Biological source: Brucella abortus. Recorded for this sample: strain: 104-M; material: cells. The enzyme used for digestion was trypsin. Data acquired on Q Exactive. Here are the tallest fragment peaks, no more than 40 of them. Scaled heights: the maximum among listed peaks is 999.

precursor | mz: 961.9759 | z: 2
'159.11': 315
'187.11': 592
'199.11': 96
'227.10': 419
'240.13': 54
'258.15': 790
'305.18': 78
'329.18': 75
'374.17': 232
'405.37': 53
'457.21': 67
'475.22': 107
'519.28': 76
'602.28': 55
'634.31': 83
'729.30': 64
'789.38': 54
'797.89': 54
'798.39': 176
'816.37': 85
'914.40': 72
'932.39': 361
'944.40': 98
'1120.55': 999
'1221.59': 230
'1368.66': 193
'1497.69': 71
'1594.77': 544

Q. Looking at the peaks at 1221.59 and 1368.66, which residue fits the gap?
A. Gap: 147.07 | Match: phenylalanine (F) | Residue mass: 147.07

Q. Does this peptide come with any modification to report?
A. No reportable modification.

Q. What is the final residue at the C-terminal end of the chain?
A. It is lysine (K).

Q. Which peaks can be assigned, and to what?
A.
- y3, 305.18
- y5, 519.28
- y6, 634.31
- y10, 1120.55
- y11, 1221.59
- y12, 1368.66
- y13, 1497.69
- y14, 1594.77
- y14 2+, 797.89
- b2, 187.11
- b3, 258.15
- b4, 329.18
- y14-NH3 2+, 789.38
- b3-H2O, 240.13
- a2, 159.11
- TP internal, 199.11
- PE internal, 227.10
- PEF internal, 374.17
- PEFT internal, 475.22
- PEFID internal, 602.28

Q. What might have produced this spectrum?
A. SVAAPEFTPEFIDVDGTK - firm, 99%

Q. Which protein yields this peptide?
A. Palmitoyl-protein thioesterase ABHD10, mitochondrial (BruAb1_2091, Q57AE6), residues 2 to 19.

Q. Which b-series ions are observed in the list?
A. b2, b3 and b4.